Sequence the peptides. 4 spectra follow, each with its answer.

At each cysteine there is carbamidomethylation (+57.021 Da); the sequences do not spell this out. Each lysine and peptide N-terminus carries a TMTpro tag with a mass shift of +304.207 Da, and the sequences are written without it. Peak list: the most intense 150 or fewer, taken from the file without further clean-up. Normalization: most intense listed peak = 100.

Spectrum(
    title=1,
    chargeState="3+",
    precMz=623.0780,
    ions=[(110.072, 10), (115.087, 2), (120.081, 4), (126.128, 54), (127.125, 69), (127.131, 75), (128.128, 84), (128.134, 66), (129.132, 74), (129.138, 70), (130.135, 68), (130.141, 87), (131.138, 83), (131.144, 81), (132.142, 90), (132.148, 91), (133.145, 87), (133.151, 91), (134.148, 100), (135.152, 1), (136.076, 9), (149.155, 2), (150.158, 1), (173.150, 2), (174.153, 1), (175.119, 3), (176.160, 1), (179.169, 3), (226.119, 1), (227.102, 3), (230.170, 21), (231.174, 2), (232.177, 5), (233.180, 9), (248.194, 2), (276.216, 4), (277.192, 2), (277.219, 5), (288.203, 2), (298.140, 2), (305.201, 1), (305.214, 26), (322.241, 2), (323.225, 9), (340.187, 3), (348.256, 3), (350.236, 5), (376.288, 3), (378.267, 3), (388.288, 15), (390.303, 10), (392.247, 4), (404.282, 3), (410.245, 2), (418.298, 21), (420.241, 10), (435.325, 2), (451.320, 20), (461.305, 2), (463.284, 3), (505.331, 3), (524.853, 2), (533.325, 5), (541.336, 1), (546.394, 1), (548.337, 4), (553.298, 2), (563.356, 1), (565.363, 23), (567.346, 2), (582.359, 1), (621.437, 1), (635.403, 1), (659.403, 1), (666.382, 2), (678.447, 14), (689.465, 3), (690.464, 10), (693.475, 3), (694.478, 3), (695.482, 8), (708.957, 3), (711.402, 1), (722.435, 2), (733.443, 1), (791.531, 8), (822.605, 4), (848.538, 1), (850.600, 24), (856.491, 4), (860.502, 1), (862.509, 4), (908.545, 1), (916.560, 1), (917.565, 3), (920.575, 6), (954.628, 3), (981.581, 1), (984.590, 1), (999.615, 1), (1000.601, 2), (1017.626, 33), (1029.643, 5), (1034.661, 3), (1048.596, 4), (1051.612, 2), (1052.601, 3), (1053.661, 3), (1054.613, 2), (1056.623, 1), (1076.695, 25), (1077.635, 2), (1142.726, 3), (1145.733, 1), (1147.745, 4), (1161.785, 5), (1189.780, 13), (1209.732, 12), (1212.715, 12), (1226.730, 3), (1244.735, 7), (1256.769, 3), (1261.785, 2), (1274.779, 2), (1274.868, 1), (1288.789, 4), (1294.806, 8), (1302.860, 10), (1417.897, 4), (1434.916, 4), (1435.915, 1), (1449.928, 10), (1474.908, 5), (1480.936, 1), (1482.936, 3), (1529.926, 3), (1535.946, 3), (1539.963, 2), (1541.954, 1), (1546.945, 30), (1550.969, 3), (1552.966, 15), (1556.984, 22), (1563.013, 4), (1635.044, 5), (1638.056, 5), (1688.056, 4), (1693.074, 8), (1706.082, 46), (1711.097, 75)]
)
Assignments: 451.320 y1 +K; 565.363 y2 +N; 678.447 y3 +I; 791.531 y4 +I; 920.575 y5 +E; 1017.626 y6 +P; 1449.928 y7 +K; 418.298 b1 +I; 850.600 b2 +K; 1076.695 b4 +PE; 1189.780 b5 +I; 1302.860 b6 +I; 708.957 b7 2+ +N; 548.337 y2-NH3; 999.615 y6-H2O; 1000.601 y6-NH3; 390.303 a1; 822.605 a2; 1161.785 a5; 1274.868 a6; 340.187 internal PEI; 659.403 internal KPE; 305.214 whole tag; 126.128 reporter ion; 127.125 reporter ion; 127.131 reporter ion; 128.128 reporter ion; 128.134 reporter ion; 129.132 reporter ion; 129.138 reporter ion; 130.135 reporter ion; 130.141 reporter ion; 131.138 reporter ion; 131.144 reporter ion; 132.142 reporter ion; 132.148 reporter ion; 133.145 reporter ion; 133.151 reporter ion; 134.148 reporter ion; 135.152 reporter ion
Leading candidate: IKPEIINK [99%]

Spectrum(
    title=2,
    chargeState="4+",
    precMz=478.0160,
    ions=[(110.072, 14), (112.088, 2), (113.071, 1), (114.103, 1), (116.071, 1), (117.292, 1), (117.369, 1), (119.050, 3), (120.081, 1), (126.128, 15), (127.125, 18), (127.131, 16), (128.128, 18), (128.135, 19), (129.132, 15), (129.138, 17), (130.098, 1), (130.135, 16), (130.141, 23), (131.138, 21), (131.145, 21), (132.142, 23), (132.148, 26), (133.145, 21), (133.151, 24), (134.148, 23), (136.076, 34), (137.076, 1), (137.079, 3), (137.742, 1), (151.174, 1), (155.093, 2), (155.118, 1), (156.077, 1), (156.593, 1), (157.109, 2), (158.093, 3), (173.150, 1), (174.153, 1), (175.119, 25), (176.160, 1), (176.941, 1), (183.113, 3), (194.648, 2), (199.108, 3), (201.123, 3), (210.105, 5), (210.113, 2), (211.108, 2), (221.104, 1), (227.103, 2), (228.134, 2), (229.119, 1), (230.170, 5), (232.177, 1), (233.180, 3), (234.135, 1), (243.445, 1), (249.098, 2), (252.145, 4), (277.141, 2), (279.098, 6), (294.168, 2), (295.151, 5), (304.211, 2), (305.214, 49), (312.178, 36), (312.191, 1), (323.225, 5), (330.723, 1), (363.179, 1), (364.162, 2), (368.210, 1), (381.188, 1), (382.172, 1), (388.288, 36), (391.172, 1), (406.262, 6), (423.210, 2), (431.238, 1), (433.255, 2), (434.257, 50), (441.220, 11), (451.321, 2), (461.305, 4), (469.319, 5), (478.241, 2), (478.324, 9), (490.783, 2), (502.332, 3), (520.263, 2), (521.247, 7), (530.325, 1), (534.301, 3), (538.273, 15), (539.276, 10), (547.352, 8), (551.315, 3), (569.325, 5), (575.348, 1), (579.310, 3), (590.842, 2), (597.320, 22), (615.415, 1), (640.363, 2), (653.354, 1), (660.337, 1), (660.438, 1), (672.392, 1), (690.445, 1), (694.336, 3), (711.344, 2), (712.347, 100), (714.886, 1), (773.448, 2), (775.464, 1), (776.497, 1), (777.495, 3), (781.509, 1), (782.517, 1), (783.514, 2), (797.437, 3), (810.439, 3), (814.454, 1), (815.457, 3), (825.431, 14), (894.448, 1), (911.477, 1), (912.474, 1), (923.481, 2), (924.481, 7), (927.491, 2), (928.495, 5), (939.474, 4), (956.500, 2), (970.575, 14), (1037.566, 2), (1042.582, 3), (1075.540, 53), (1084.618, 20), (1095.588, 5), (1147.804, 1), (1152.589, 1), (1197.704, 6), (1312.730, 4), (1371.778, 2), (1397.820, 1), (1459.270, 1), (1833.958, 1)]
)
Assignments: 175.119 y1 +R; 312.178 y2 +H; 156.593 y2 2+; 441.220 y3 +E; 538.273 y4 +P; 970.575 y5 +K; 1084.618 y6 +N; 1197.704 y7 +L; 1312.730 y8 +D; 434.257 b1 +E; 597.320 b2 +Y; 712.347 b3 +D; 825.431 b4 +L; 939.474 b5 +N; 1371.778 b6 +K; 157.109 y1-H2O; 158.093 y1-NH3; 294.168 y2-H2O; 295.151 y2-NH3; 423.210 y3-H2O; 520.263 y4-H2O; 521.247 y4-NH3; 534.301 y6-NH3 2+; 590.842 y7-NH3 2+; 579.310 b2-H2O; 694.336 b3-H2O; 406.262 a1; 569.325 a2; 797.437 a4; 911.477 a5; 199.108 internal PE-CO; 201.123 internal DL-CO; 227.103 internal PE; 228.134 internal LN; 229.119 internal DL; 279.098 internal YD; 364.162 internal PEH; 547.352 internal NK; 660.438 internal LNK; 773.448 internal NKPE; 775.464 internal DLNK; 110.072 Imm-H; 112.088 Imm-R-NH3; 136.076 Imm-Y; 305.214 whole tag; 126.128 reporter ion; 127.125 reporter ion; 127.131 reporter ion; 128.128 reporter ion; 128.135 reporter ion; 129.132 reporter ion; 129.138 reporter ion; 130.135 reporter ion; 130.141 reporter ion; 131.138 reporter ion; 131.145 reporter ion; 132.142 reporter ion; 132.148 reporter ion; 133.145 reporter ion; 133.151 reporter ion; 134.148 reporter ion; 137.079 Imm-Y isotope; 539.276 y4 isotope; 912.474 a5 isotope
Leading candidate: EYDLNKPEHR [99%]

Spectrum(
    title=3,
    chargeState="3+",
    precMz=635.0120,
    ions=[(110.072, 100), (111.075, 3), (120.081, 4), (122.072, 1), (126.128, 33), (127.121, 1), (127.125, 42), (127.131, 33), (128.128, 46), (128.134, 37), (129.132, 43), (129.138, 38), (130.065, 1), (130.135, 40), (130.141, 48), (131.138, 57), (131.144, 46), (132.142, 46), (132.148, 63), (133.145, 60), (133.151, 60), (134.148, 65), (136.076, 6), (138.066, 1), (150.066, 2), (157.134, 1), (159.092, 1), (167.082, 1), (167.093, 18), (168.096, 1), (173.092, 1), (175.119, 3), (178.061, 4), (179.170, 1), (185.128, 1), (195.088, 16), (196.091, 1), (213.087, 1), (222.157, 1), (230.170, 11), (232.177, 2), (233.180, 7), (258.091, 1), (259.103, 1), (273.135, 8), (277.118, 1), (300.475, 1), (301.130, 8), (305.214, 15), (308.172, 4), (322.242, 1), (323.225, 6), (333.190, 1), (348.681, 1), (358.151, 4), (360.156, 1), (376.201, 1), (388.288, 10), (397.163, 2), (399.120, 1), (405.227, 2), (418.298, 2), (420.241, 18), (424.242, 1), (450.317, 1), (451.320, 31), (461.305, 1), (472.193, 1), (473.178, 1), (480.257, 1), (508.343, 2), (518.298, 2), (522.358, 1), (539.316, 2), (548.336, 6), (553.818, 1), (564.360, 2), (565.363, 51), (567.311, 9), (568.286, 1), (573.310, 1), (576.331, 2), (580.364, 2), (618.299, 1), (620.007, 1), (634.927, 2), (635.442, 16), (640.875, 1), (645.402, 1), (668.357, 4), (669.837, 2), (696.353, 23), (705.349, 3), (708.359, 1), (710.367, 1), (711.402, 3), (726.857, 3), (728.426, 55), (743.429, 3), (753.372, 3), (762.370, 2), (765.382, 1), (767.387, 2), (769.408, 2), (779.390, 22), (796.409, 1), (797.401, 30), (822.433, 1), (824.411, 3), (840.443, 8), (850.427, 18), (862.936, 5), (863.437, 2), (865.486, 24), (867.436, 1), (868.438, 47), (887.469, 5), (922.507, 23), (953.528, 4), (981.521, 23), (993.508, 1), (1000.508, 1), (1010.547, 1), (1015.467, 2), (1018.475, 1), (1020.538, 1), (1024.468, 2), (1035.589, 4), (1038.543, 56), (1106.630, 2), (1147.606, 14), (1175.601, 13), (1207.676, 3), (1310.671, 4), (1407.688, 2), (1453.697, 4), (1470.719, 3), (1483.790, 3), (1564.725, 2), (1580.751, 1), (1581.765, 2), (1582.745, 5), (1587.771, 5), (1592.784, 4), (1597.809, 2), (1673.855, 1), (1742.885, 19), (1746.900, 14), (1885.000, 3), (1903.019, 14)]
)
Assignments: 451.320 y1 +K; 565.363 y2 +N; 728.426 y3 +Y; 865.486 y4 +H; 922.507 y5 +G; 1035.589 y6 +L; 518.298 y6 2+; 1106.630 y7 +A; 553.818 y7 2+; 1207.676 y8 +T; 1483.790 y10 +FE; 420.241 b1 +D; 567.311 b2 +F; 696.353 b3 +E; 797.401 b4 +T; 868.438 b5 +A; 981.521 b6 +L; 1038.543 b7 +G; 1175.601 b8 +H; 669.837 b9 2+ +Y; 726.857 b10 2+ +N; 548.336 y2-NH3; 711.402 y3-NH3; 779.390 b4-H2O; 850.427 b5-H2O; 1020.538 b7-H2O; 539.316 a2; 668.357 a3; 769.408 a4; 840.443 a5; 953.528 a6; 1010.547 a7; 1147.606 a8; 1903.019 precursor; 157.134 internal AL-CO; 167.093 internal GH-CO; 173.092 internal TA; 185.128 internal AL; 195.088 internal GH; 273.135 internal HY-CO; 277.118 internal FE; 301.130 internal HY; 308.172 internal LGH; 358.151 internal GHY; 472.193 internal GHYN; 110.072 Imm-H; 120.081 Imm-F; 136.076 Imm-Y; 305.214 whole tag; 126.128 reporter ion; 127.121 reporter ion; 127.125 reporter ion; 127.131 reporter ion; 128.128 reporter ion; 128.134 reporter ion; 129.132 reporter ion; 129.138 reporter ion; 130.135 reporter ion; 130.141 reporter ion; 131.138 reporter ion; 131.144 reporter ion; 132.142 reporter ion; 132.148 reporter ion; 133.145 reporter ion; 133.151 reporter ion; 134.148 reporter ion; 111.075 Imm-H isotope; 168.096 internal GH-CO isotope; 196.091 internal GH isotope
Leading candidate: DFETALGHYNK [99%]

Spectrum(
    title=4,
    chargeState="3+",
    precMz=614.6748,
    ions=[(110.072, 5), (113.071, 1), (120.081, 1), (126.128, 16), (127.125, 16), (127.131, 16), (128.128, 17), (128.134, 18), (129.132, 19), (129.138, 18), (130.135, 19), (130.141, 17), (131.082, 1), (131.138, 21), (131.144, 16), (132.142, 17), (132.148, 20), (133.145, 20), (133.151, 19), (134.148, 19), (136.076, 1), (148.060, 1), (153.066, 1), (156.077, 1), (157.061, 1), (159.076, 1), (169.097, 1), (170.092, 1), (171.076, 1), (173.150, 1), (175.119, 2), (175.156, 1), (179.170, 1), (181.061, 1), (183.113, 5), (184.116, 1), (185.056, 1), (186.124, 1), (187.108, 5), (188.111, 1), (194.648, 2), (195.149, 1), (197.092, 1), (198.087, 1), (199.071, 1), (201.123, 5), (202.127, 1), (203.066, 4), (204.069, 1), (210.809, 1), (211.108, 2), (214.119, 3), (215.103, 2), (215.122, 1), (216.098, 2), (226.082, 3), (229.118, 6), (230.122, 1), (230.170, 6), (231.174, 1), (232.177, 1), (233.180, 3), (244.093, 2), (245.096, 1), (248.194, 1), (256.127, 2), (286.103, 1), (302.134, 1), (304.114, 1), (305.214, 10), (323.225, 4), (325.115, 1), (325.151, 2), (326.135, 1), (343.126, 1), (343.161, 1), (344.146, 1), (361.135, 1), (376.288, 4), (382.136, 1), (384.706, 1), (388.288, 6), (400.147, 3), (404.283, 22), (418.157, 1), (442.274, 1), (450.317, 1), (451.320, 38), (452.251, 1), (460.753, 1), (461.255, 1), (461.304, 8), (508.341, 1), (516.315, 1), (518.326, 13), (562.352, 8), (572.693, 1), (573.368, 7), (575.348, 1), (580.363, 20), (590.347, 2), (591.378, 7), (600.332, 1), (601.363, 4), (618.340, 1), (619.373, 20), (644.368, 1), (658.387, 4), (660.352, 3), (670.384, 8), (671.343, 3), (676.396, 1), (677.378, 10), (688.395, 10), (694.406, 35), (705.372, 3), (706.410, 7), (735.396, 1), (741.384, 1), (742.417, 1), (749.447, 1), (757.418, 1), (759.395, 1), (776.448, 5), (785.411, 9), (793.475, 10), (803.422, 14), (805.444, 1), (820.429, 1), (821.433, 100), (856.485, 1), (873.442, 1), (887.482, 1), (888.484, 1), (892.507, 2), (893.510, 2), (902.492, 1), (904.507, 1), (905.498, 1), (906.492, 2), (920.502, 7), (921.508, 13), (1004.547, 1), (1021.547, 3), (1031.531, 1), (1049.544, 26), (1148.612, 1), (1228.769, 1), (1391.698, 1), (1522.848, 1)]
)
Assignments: 451.320 y1 +K; 580.363 y2 +E; 694.406 y3 +N; 793.475 y4 +V; 404.283 b1 +V; 461.304 b2 +G; 518.326 b3 +G; 619.373 b4 +T; 706.410 b5 +S; 821.433 b6 +D; 920.502 b7 +V; 1049.544 b8 +E; 1148.612 b9 +V; 1391.698 b11 +NE; 562.352 y2-H2O; 676.396 y3-H2O; 677.378 y3-NH3; 776.448 y4-NH3; 904.507 y5-H2O; 905.498 y5-NH3; 601.363 b4-H2O; 688.395 b5-H2O; 803.422 b6-H2O; 902.492 b7-H2O; 1031.531 b8-H2O; 376.288 a1; 591.378 a4; 892.507 a7; 1021.547 a8; 921.508 precursor 2+; 131.082 internal GT-CO; 159.076 internal GT; 185.056 internal SD-H2O; 186.124 internal VN-CO; 187.108 internal DV-CO; 198.087 internal GGT-H2O; 201.123 internal VE-CO; 203.066 internal SD; 211.108 internal VE-H2O; 214.119 internal VN; 215.103 internal DV; 216.098 internal GGT; 226.082 internal NE-H2O; 229.118 internal VE; 244.093 internal NE; 286.103 internal TSD-H2O; 302.134 internal SDV; 304.114 internal TSD; 325.151 internal EVN-H2O; 326.135 internal DVE-H2O; 343.161 internal EVN; 344.146 internal DVE; 361.135 internal GTSD; 305.214 whole tag; 126.128 reporter ion; 127.125 reporter ion; 127.131 reporter ion; 128.128 reporter ion; 128.134 reporter ion; 129.132 reporter ion; 129.138 reporter ion; 130.135 reporter ion; 130.141 reporter ion; 131.138 reporter ion; 131.144 reporter ion; 132.142 reporter ion; 132.148 reporter ion; 133.145 reporter ion; 133.151 reporter ion; 134.148 reporter ion; 188.111 internal DV-CO isotope; 202.127 internal VE-CO isotope; 204.069 internal SD isotope; 215.122 internal VN isotope; 230.122 internal VE isotope; 245.096 internal NE isotope; 893.510 a7 isotope
Leading candidate: VGGTSDVEVNEK [99%]

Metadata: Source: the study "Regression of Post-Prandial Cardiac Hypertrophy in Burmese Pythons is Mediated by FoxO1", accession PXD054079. Taxon: Python bivittatus. Digestion enzyme: trypsin. The instrument in this experiment was Q Exactive HF-X. Multiply charged fragments may be listed at their singly charged m/z, since the data were charge-deconvoluted.